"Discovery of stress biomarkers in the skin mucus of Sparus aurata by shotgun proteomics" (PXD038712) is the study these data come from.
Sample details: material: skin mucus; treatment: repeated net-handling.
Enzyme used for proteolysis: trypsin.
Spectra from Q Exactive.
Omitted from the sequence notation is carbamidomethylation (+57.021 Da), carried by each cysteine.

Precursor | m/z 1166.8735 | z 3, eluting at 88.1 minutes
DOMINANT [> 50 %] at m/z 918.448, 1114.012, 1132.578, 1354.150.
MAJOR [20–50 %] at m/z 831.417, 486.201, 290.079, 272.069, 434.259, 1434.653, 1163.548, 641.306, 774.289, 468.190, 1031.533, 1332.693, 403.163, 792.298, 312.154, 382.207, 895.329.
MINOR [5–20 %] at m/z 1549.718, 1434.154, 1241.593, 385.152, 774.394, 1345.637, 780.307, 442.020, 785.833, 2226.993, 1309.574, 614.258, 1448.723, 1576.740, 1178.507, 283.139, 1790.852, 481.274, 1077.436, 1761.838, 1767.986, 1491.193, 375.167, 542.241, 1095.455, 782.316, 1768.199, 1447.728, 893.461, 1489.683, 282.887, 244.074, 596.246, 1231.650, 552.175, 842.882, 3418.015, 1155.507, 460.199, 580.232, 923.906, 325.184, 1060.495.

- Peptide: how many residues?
  It contains 32 residues.

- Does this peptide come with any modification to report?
  No, none to report.

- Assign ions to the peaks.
  434.259 = y4, 774.394 = y7 +PQD, 831.417 = y8 +G, 918.448 = y9 +S, 1031.533 = y10 +I, 1132.578 = y11 +T, 1231.650 = y12 +V, 1332.693 = y13 +T, 1447.728 = y14 +D, 1761.838 = y17 +NAE, 1114.012 = y21^2, 1163.548 = y22^2 +V, 1241.593 = y24^2 +GV, 1354.150 = y26^2 +PQ, 1434.154 = y27^2 +C, 290.079 = b2 +EC, 403.163 = b3 +L, 792.298 = b6 +TQC, 1345.637 = y26-NH3^2, 1489.683 = y28-NH3^2, 272.069 = b2-H2O, 385.152 = b3-H2O, 486.201 = b4-H2O, 614.258 = b5-H2O, 774.289 = b6-H2O, 375.167 = a3, 283.139 = int. PQG, 382.207 = int. PQGV, 481.274 = int. PQGVV, 1434.653 = y27^2+i, 1448.723 = y14+i

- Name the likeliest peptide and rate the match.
  ECLTQCPQGVVPACHNAEDTVTISGPQDSISK, confident

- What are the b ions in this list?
  b2, b3 and b6.

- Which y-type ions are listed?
  y4, y7, y8, y9, y10, y11, y12, y13, y14, y17, y21, y22, y24, y26 and y27.

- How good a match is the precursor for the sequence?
  m/z (calc) = 1166.8693; error = +3.6 ppm.

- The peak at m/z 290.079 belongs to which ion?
  The peak at m/z 290.079 is the ion b2, which here means the first 2 residues (EC), charge 1+.